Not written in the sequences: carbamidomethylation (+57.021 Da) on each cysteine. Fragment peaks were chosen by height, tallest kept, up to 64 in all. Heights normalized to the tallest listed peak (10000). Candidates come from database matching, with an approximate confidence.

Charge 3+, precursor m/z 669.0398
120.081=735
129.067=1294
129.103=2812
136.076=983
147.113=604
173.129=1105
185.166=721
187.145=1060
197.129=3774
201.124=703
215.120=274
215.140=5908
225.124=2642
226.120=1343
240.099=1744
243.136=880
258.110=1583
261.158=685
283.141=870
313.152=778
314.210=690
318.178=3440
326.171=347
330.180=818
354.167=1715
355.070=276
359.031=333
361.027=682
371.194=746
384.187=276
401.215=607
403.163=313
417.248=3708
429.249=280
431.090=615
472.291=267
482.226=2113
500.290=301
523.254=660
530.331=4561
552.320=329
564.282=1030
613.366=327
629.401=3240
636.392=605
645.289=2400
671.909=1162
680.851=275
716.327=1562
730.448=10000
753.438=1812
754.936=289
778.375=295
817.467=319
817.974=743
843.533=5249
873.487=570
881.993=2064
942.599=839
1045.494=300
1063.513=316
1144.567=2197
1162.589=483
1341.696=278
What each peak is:
129.10 → y1-H2O
136.08 → imm(Y)
147.11 → y1
173.13 → internal TV-CO
201.12 → internal TV
215.14 → a2
225.12 → b2-H2O
240.10 → internal EQ-H2O
243.14 → b2
258.11 → internal EQ
261.16 → y2
314.21 → internal VIT
318.18 → y3
330.18 → internal SNK
354.17 → b3-H2O
371.19 → internal IEQ
401.22 → internal ASNK
417.25 → y4
429.25 → internal SNKV
482.23 → b4-H2O
523.25 → b9-H2O 2+
530.33 → y5
629.40 → y6
636.39 → y12 2+
645.29 → b5-H2O
671.91 → y13 2+
716.33 → b6-H2O
730.45 → y7
753.44 → y14 2+
817.47 → y15 2+
843.53 → y8
873.49 → y16-NH3 2+
881.99 → y16 2+
942.60 → y9
1045.49 → b9-H2O
1063.51 → b9
1144.57 → b10-H2O
1162.59 → b10
What it could be:
1) EIEQYASNKVITVLVGNK	99%
Modified residues: none; Precursor mass error: +4.2 ppm; Matched intensity: 80%; From protein: Ras-related protein Rab-30 (RAB30, Q15771); Taxon: Homo sapiens; Observed mass: 2004.098 Da; Stretches of unproven order: E1-I2, S7-K9

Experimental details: The sample was taken from Homo sapiens. The proteins had been digested by trypsin. MS2 fragmentation method: HCD.